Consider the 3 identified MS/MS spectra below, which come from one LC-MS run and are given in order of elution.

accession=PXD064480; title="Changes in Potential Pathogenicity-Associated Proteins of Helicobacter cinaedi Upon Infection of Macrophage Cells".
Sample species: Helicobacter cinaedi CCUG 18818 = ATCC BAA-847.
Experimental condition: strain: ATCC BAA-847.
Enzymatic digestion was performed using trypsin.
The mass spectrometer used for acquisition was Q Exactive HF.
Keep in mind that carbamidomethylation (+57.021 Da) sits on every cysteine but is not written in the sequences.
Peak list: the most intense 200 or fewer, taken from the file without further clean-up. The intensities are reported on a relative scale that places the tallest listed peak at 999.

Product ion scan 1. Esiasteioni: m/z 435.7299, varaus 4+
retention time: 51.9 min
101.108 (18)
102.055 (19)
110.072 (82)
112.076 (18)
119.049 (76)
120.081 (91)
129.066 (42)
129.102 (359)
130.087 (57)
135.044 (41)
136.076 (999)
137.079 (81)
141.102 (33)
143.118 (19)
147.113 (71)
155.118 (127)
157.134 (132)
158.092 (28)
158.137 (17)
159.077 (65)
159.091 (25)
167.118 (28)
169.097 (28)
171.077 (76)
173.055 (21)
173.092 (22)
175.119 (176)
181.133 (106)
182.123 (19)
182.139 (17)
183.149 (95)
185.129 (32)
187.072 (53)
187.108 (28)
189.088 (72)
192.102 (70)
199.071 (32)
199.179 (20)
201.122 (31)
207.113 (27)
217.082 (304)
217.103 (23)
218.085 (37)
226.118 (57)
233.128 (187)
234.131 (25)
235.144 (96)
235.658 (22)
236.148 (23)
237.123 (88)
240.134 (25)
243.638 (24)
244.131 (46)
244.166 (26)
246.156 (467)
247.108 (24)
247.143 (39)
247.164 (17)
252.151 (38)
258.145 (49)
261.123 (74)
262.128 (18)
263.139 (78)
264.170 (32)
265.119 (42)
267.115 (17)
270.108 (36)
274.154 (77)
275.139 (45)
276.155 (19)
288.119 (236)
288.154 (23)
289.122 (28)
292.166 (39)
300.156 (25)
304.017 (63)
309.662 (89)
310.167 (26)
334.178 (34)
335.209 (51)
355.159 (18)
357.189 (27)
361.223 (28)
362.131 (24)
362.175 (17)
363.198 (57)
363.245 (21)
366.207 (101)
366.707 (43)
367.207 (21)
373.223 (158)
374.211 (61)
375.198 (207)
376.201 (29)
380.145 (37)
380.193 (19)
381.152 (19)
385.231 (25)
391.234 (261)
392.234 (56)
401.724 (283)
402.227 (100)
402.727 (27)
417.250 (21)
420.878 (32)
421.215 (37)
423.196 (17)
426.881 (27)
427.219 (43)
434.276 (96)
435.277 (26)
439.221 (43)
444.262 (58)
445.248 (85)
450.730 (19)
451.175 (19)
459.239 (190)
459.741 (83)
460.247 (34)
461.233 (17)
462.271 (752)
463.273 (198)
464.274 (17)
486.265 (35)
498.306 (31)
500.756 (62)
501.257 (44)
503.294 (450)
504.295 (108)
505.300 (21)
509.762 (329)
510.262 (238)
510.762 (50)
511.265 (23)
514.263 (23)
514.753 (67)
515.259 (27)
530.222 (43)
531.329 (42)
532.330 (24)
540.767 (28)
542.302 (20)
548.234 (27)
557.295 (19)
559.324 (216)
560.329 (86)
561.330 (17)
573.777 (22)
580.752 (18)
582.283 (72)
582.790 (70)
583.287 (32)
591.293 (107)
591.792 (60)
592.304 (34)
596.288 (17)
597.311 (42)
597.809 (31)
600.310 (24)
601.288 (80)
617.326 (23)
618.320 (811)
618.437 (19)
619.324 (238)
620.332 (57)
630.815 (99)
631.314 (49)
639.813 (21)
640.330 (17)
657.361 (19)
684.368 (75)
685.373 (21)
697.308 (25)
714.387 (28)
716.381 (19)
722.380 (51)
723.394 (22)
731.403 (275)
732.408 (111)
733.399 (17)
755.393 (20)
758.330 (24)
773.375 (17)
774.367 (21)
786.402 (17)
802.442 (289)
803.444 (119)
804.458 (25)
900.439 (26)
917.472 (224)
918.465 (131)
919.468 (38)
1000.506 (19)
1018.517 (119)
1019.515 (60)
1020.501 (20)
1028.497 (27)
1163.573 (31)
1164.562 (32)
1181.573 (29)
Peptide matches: {"KYVAPYTDAIDKEAR": "99%"}
Organism: Helicobacter cinaedi
Explained peaks: y1+ = 175.119 | y2+ = 246.156 | y3+ = 375.198 | y4+ = 503.294 | y4++ = 252.151 | y5+ = 618.320 | y5++ = 309.662 | y6+ = 731.403 | y6++ = 366.207 | y7+ = 802.442 | y7++ = 401.724 | y8+ = 917.472 | y8++ = 459.239 | y9+ = 1018.517 | y9++ = 509.762 | y10+ = 1181.573 | y10++ = 591.293 | y11++ = 639.813 | y11+++ = 426.881 | b2+ = 292.166 | b3+ = 391.234 | b4+ = 462.271 | b5+ = 559.324 | b6+ = 722.380 | y1-NH3+ = 158.092 | y3-H2O+ = 357.189 | y4-NH3+ = 486.265 | y4-NH3++ = 243.638 | y5-H2O+ = 600.310 | y8-NH3+ = 900.439 | y9-H2O+ = 1000.506 | y9-H2O++ = 500.756 | y10-H2O+ = 1163.573 | y10-NH3+ = 1164.562 | y10-H2O++ = 582.283 | y11-H2O++ = 630.815 | b2-H2O+ = 274.154 | b2-NH3+ = 275.139 | b3-H2O+ = 373.223 | b3-NH3+ = 374.211 | b4-H2O+ = 444.262 | b4-NH3+ = 445.248 | b5-NH3+ = 542.302 | a1+ = 101.108 | a2+ = 264.170 | a4+ = 434.276 | a5+ = 531.329 | internal AP-CO = 141.102 | internal AI-CO = 157.134 | internal DA-CO = 159.077 | internal AP = 169.097 | internal AI = 185.129 | internal DA = 187.072 | internal TD-CO = 189.088 | internal TD-H2O = 199.071 | internal TD = 217.082 | internal PY-CO = 233.128 | internal YV-CO = 235.144 | internal YT-CO = 237.123 | internal KE-H2O = 240.134 | internal DK = 244.131 | internal YT-H2O = 247.108 | internal KE = 258.145 | internal PY = 261.123 | internal YV = 263.139 | internal YT = 265.119 | internal TDA-H2O = 270.108 | internal TDA = 288.119 | internal DAI = 300.156 | internal YVA = 334.178 | internal YTD = 380.145 | internal PYTDA = 548.234 | Imm-E = 102.055 | Imm-Y = 136.076 | Imm-Y 13C = 137.079 | internal AI-CO 13C = 158.137 | internal TD 13C = 218.085 | internal PY-CO 13C = 234.131 | internal YV-CO 13C = 236.148 | internal PY 13C = 262.128 | internal TDA 13C = 289.122 | y5++ 13C = 310.167 | y6++ 13C = 366.707 | y6++ 13C2 = 367.207 | y3+ 13C = 376.201 | internal YTD 13C = 381.152 | b3+ 13C = 392.234 | y7++ 13C = 402.227 | y7++ 13C2 = 402.727 | a4+ 13C = 435.277 | y8++ 13C = 459.741 | b4+ 13C = 463.273 | b4+ 13C2 = 464.274 | y9-H2O++ 13C = 501.257 | y4+ 13C = 504.295 | y4+ 13C2 = 505.300 | y9++ 13C = 510.262 | y9++ 13C2 = 510.762 | y9++ 13C3 = 511.265 | a5+ 13C = 532.330 | b5+ 13C = 560.329 | b5+ 13C2 = 561.330 | y10-H2O++ 13C = 582.790 | y10-H2O++ 13C2 = 583.287 | y10++ 13C = 591.792 | y5+ 13C = 619.324 | y5+ 13C2 = 620.332 | y11-H2O++ 13C = 631.314 | y6+ 13C = 732.408 | y7+ 13C = 803.444 | y9+ 13C = 1019.515

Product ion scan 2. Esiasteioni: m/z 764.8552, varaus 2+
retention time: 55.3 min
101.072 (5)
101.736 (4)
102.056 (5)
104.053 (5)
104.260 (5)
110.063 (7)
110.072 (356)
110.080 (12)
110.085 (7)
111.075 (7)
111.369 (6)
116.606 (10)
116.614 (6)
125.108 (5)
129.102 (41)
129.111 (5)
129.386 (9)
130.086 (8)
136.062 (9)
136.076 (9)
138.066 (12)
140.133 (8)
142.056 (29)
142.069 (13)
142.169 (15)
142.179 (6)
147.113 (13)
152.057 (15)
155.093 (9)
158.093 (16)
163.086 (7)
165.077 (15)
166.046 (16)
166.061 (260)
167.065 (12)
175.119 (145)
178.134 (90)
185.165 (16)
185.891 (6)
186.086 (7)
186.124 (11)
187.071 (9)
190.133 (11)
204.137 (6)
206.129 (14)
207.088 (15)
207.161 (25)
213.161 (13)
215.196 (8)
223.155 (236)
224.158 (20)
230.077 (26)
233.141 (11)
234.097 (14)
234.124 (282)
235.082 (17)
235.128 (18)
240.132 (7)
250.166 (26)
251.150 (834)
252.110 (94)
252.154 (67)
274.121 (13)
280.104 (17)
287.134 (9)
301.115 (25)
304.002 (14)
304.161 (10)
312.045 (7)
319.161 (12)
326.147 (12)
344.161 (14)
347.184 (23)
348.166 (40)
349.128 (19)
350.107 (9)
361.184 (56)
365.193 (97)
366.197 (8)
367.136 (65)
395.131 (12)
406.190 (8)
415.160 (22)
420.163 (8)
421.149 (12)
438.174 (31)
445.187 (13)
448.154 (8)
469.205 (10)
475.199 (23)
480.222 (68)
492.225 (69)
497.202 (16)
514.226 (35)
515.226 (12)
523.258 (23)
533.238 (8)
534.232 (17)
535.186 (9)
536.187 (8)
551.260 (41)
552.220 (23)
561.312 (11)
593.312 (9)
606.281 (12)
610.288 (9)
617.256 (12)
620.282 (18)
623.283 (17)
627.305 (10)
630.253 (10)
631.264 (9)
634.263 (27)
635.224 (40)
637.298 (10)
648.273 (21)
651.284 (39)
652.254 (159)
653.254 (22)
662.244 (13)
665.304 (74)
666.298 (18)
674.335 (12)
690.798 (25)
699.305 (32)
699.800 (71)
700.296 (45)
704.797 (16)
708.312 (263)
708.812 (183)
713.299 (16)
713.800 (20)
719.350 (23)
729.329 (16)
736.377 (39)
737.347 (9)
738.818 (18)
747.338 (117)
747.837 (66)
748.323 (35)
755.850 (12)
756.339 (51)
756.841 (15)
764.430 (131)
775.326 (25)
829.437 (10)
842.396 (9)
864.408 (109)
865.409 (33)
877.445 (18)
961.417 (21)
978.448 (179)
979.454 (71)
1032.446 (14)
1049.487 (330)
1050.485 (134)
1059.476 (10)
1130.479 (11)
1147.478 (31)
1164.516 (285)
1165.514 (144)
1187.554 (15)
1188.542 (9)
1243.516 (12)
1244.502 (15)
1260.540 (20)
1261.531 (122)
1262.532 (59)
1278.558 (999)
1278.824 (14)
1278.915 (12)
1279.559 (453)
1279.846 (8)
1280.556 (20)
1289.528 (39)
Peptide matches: {"LHNDANVLCMGER": "99%"}
Organism: Helicobacter cinaedi
Explained peaks: y1+ = 175.119 | y2+ = 304.161 | y3+ = 361.184 | y4+ = 492.225 | y5+ = 652.254 | y7+ = 864.408 | y8+ = 978.448 | y9+ = 1049.487 | y10+ = 1164.516 | y11+ = 1278.558 | y12++ = 708.312 | b2+ = 251.150 | b3+ = 365.193 | b4+ = 480.222 | b5+ = 551.260 | b6+ = 665.304 | y1-NH3+ = 158.093 | y2-NH3+ = 287.134 | y3-NH3+ = 344.161 | y4-NH3+ = 475.199 | y5-NH3+ = 635.224 | y8-NH3+ = 961.417 | y11-H2O+ = 1260.540 | y11-NH3+ = 1261.531 | y12-H2O++ = 699.305 | y12-NH3++ = 699.800 | b2-H2O+ = 233.141 | b3-H2O+ = 347.184 | b3-NH3+ = 348.166 | b5-NH3+ = 534.232 | b6-NH3+ = 648.273 | b7-NH3+ = 747.338 | a2+ = 223.155 | p-H2O++ = 755.850 | p-NH3++ = 756.339 | internal VL-CO = 185.165 | internal AN = 186.086 | internal DA = 187.071 | internal VL = 213.161 | internal ND = 230.077 | internal HN = 252.110 | internal LC = 274.121 | internal NDA = 301.115 | internal HND = 367.136 | internal NDAN = 415.160 | internal HNDA = 438.174 | Imm-E = 102.056 | Imm-M = 104.053 | Imm-H = 110.072 | Imm-H 13C = 111.075 | a2+ 13C = 224.158 | b2+ 13C = 252.154 | b3+ 13C = 366.197 | y5+ 13C = 653.254 | y12-NH3++ 13C = 700.296 | y12++ 13C = 708.812 | p-NH3++ 13C = 756.841 | y7+ 13C = 865.409 | y8+ 13C = 979.454 | y9+ 13C = 1050.485 | y10+ 13C = 1165.514 | y11-NH3+ 13C = 1262.532 | y11+ 13C = 1279.559 | y11+ 13C2 = 1280.556

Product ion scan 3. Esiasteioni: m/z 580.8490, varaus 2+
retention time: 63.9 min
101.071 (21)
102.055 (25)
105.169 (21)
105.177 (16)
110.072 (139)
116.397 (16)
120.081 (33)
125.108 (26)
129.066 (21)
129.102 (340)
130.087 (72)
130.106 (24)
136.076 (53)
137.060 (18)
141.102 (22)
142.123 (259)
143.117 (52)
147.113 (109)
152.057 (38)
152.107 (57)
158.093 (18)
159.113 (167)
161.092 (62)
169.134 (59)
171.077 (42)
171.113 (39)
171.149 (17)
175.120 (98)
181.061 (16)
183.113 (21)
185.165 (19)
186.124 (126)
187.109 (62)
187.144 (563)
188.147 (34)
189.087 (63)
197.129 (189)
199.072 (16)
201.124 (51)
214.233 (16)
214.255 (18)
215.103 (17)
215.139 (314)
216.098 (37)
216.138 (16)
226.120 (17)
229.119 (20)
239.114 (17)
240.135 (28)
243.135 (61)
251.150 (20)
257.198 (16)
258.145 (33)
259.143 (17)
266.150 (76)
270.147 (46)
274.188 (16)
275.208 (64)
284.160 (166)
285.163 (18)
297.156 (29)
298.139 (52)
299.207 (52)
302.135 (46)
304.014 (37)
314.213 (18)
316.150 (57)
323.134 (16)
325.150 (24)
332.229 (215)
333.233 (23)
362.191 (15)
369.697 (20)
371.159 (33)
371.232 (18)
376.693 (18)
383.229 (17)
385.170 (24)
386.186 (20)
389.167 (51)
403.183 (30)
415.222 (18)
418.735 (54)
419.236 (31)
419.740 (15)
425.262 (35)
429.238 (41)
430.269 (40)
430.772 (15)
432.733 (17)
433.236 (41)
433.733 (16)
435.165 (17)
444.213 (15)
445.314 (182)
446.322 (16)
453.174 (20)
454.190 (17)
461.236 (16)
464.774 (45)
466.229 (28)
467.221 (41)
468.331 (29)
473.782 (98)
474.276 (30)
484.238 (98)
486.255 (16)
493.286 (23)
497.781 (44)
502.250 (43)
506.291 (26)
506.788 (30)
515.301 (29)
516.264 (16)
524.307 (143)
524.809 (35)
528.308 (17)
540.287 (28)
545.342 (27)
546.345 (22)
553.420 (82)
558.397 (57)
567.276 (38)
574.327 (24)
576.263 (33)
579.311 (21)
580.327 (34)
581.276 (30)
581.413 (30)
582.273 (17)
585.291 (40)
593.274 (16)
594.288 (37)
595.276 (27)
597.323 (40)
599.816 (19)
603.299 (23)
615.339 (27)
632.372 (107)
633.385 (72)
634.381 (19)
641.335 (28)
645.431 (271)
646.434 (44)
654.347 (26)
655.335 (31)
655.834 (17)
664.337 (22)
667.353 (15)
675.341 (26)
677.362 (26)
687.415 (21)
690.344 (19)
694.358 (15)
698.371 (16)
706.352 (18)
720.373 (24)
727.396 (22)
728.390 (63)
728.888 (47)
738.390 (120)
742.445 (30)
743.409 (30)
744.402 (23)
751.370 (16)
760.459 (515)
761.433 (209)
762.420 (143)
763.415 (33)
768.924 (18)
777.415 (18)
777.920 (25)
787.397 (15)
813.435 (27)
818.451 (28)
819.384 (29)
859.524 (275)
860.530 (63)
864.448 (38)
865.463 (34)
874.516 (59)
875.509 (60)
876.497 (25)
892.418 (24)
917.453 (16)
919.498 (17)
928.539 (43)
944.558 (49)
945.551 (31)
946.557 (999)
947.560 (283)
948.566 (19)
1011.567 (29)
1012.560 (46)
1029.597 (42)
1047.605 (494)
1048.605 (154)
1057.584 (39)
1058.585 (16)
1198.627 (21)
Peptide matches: {"ITSVDSLLGKK": "99%"}
Explained peaks: y1+ = 147.113 | y2+ = 275.208 | y3+ = 332.229 | y4+ = 445.314 | y5+ = 558.397 | y6+ = 645.431 | y7+ = 760.459 | y8+ = 859.524 | y8++ = 430.269 | y9+ = 946.557 | y9++ = 473.782 | y10+ = 1047.605 | y10++ = 524.307 | b2+ = 215.139 | b5+ = 516.264 | b6+ = 603.299 | y1-H2O+ = 129.102 | y1-NH3+ = 130.087 | y2-H2O+ = 257.198 | y6-H2O++ = 314.213 | y7-H2O+ = 742.445 | y9-H2O+ = 928.539 | y9-H2O++ = 464.774 | y10-H2O+ = 1029.597 | y10-H2O++ = 515.301 | b2-H2O+ = 197.129 | b3-H2O+ = 284.160 | b4-H2O+ = 383.229 | b6-H2O+ = 585.291 | b7-H2O+ = 698.371 | a2+ = 187.144 | internal LG-CO = 143.117 | internal SV-CO = 159.113 | internal TS-CO = 161.092 | internal TS-H2O = 171.077 | internal LG = 171.113 | internal SL-H2O = 183.113 | internal GK = 186.124 | internal SV = 187.109 | internal TS = 189.087 | internal SL = 201.124 | internal VD = 215.103 | internal DSL-H2O = 298.139 | internal LGK = 299.207 | internal SVD = 302.135 | internal DSL = 316.150 | internal SLLG = 371.232 | internal SVDS = 389.167 | internal TSVD = 403.183 | internal VDSL = 415.222 | y1-H2O+ 13C = 130.106 | a2+ 13C = 188.147 | b3-H2O+ 13C = 285.163 | y3+ 13C = 333.233 | y8++ 13C = 430.772 | y10++ 13C = 524.809 | y6+ 13C = 646.434 | y8+ 13C = 860.530 | y9+ 13C = 947.560 | y9+ 13C2 = 948.566 | y10+ 13C = 1048.605
Another precursor seems to contribute: IDHTPVDNLPTDLHR, charge 3, m/z 581.63; its peaks: y1+ = 175.120 | b2+ = 229.119 | y3+ = 425.262 | y4+ = 540.287 | y5+ = 641.335 | y6+ = 738.390 | b8+ = 892.418